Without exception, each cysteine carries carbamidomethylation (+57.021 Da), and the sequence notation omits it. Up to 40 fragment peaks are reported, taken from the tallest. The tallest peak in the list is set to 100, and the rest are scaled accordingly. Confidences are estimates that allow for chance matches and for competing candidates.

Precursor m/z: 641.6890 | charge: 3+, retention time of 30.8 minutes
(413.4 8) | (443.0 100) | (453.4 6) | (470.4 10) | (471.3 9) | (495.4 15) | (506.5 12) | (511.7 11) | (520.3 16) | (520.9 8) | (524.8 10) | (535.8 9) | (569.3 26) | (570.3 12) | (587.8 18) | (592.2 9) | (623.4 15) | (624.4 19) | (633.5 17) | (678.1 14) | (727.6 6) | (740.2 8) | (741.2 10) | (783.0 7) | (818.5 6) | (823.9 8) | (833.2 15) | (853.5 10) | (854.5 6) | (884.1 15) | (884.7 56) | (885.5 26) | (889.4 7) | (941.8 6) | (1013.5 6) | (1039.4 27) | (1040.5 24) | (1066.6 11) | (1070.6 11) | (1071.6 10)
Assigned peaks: 443.0 = y9(2+), 453.4 = b4-17, 470.4 = b4, 520.3 = b10(2+), 535.8 = y11(2+), 569.3 = b5, 570.3 = b5 13C, 592.2 = y12(2+), 678.1 = y14(2+), 727.6 = y15(2+), 740.2 = b7, 783.0 = b16(2+), 853.5 = b8, 854.5 = b8 13C, 884.7 = y9, 885.5 = y9 13C, 1013.5 = y10, 1039.4 = b10, 1070.6 = y11
Candidates, best first:
* KVELVGNIGEPNDAAGVLK | highly likely, 90%
Modifications: none | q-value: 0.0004 | Protein match: Phosphoenolpyruvate-protein phosphotransferase (ptsI, A0A1F2PG68) | Protein positions: 268-286 | Measured neutral mass: 1922.045 Da

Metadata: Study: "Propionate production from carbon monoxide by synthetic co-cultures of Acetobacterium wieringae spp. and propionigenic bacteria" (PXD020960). Organisms in this study: Acetobacterium wieringae and Anaerotignum neopropionicum DSM 3847. The sample: strain: Acetobacterium wieringae strain JM + Anaerotignum neopropionicum DSM 3847; material: cell pellet; treatment: carbon monoxide with 20 mM acetate; medium: basal medium with 1 mM formate, 0.1 g/L yeast extract, 20 mM acetate, CO/N2/CO2 (50:30:20) headspace; time: day 15; extract: SDS lysate, in-gel trypsin digest; fraction: gel slice 2. The sample was digested using trypsin. Instrument: LTQ Orbitrap, CID. Fragment masses are of low resolution, good to about 0.5 m/z.